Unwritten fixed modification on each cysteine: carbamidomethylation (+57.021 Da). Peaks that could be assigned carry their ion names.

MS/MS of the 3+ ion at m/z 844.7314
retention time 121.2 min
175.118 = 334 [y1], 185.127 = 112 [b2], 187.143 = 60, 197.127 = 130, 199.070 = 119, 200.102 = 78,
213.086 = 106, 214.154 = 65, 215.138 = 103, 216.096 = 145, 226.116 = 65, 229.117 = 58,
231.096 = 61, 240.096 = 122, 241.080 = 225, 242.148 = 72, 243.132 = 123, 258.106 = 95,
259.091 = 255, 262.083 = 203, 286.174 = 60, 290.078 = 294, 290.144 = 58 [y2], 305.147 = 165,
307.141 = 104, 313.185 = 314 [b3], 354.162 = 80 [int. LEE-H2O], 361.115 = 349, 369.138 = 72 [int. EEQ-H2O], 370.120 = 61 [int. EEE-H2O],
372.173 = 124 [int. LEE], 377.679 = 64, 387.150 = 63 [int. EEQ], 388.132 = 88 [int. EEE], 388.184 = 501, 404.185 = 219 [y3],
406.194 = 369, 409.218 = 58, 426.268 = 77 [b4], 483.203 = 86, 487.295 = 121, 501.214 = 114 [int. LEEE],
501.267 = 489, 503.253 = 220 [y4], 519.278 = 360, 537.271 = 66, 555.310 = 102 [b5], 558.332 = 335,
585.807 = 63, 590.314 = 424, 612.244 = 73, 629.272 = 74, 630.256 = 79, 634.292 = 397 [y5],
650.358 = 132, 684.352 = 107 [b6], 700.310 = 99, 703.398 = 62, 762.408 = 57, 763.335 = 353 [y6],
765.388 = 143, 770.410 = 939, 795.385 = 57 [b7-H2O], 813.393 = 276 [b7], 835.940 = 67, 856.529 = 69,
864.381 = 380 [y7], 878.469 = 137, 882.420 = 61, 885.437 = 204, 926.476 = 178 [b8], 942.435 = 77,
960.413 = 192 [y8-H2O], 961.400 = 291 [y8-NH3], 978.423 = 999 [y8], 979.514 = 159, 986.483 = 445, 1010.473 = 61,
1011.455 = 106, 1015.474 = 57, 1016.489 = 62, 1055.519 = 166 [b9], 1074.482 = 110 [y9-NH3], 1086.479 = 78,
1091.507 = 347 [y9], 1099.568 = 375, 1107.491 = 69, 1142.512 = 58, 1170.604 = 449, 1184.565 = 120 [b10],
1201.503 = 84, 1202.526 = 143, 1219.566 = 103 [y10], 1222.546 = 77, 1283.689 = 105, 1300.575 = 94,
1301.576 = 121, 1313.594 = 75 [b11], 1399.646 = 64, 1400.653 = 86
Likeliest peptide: IAQLEEELEEEQINTEMVNDR - 0.99
Monoisotopic mass: 2531.1697 Da; Precursor mass error: +1.0 ppm; Intensity explained: 36%; Bonds covered: 19 of 20; Neutral mass: 2531.172 Da; Residues whose order the peaks leave open: I1-A2
Likely also present: CEAFGWNTYVVDGHDVEELCK (3+, m/z 843.37): 290.078 (b2) | 307.141 (y2) | 361.115 (b3) | 1086.479 (y9) | 1201.503 (y10) | 1300.575 (y11) | 1399.646 (y12)

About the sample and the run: Source organism: Sparus aurata. Experimental condition: material: skin mucus; treatment: hypoxia. The peptides come from proteins digested with trypsin. What were the spectra measured on? Q Exactive.